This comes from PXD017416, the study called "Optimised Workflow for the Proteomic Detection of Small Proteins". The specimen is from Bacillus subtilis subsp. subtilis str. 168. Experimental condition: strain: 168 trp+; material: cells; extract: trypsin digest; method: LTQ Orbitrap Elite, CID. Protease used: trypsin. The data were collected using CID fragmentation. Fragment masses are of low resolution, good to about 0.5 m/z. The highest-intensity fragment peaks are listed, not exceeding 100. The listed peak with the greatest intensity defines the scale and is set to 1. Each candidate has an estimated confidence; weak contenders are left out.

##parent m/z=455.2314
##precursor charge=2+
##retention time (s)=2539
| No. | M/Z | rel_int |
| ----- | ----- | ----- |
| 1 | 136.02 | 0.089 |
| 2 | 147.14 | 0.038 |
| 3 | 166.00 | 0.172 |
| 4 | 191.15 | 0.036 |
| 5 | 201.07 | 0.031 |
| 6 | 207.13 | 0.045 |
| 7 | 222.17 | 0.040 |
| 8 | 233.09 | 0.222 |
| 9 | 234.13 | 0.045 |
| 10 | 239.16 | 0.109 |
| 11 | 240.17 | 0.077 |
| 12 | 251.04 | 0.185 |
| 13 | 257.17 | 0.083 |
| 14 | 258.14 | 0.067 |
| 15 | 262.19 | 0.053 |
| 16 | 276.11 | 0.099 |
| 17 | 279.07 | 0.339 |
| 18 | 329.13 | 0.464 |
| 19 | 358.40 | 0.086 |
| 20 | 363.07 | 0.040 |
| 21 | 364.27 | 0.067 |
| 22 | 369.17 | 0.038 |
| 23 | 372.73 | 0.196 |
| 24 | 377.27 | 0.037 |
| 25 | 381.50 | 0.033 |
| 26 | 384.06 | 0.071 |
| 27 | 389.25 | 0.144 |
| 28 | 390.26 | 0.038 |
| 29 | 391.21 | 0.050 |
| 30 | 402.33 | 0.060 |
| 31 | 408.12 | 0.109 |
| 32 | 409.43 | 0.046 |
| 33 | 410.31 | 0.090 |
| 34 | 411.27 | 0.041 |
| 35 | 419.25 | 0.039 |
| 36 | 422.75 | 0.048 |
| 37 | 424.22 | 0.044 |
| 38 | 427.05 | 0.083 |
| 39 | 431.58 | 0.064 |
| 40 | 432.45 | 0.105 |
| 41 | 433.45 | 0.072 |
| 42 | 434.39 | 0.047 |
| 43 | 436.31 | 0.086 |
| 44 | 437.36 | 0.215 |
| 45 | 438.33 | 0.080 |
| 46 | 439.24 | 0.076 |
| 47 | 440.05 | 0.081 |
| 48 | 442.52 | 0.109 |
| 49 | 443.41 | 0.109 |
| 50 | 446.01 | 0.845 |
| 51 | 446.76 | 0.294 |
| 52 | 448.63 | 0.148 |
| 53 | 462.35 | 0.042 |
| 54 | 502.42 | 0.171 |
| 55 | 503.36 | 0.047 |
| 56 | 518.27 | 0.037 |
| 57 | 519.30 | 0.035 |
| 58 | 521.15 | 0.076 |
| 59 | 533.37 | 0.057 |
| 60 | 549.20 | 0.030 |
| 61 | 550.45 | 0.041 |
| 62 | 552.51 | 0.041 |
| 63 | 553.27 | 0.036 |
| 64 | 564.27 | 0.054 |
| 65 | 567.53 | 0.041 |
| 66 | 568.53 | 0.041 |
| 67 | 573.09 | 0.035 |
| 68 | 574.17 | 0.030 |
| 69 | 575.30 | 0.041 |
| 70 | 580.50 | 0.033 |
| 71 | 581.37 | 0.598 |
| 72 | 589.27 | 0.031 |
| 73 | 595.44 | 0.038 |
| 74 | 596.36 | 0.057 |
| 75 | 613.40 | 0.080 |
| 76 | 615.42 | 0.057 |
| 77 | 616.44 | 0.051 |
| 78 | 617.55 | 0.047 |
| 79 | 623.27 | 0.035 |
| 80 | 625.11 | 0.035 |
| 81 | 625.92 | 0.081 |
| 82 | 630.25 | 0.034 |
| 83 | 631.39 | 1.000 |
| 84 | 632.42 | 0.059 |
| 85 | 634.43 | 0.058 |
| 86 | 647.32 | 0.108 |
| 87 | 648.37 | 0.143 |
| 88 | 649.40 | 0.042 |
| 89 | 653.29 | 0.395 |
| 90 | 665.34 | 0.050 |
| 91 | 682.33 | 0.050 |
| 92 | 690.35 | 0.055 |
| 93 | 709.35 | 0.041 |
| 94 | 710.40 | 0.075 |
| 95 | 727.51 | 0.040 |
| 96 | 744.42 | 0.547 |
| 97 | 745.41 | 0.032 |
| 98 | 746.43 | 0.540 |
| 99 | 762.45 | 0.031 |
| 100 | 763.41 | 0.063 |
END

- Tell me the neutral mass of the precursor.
  Result 908.448 Da; calc: (m/z − 1.00728) × 2.

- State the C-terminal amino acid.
  K = lysine.

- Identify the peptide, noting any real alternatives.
  YDELIEK
Chance of being right: 0.99

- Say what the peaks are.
  631.39 -> y5; 446.01 -> prec-H2O^2; 746.43 -> y6; 279.07 -> b2; 251.04 -> a2; 502.42 -> y4; 389.25 -> y3; 408.12 -> b3; 276.11 -> y2; 613.40 -> y5-H2O; 521.15 -> b4; 763.41 -> b6; 632.42 -> y5 isotope; 147.14 -> y1

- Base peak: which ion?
  m/z 631.39: y5, the last 5 residues (ELIEK), charge 1+.

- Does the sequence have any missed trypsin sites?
  None.